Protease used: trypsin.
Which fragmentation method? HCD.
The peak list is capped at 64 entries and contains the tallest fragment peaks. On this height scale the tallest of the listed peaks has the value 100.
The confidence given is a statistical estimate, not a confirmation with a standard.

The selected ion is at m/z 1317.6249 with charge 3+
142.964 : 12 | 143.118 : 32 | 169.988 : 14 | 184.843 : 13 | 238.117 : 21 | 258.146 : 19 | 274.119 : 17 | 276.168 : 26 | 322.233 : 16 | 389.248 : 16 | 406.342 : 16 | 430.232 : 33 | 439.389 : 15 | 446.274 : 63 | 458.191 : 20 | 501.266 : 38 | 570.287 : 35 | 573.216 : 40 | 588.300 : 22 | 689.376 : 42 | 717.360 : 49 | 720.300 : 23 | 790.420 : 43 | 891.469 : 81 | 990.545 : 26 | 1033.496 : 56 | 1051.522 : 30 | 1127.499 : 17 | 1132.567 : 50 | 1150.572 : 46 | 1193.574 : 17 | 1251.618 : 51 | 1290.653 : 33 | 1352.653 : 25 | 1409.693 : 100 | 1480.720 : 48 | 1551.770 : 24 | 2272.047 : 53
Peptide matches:
1. (+57.02)-LSTAASFSQTVSAVC(+57.02)LPSASDDFAAGTTC(+57.02)VTTGWGLTR 0.40
2. none of these 0.60
Identified fragments: 1409.693 y13+; 891.469 y8+; 446.274 y4+; 1033.496 b10-H2O+; 1251.618 y11+; 1132.567 b11-H2O+; 717.360 b7-H2O+; 1480.720 y14+; 1150.572 b11+; 790.420 y7+; 689.376 y6+; 573.216 int PSASDD; 501.266 b5+; 570.287 b6-H2O+; 1290.653 b13-H2O+; 430.232 b4+; 143.118 a1+; 1051.522 b10+; 990.545 y9+; 276.168 y2+; 1352.653 y12+; 1551.770 y15+; 588.300 b6+; 458.191 int PSASD; 258.146 b2+; 1127.499 y22-NH3++; 389.248 y3+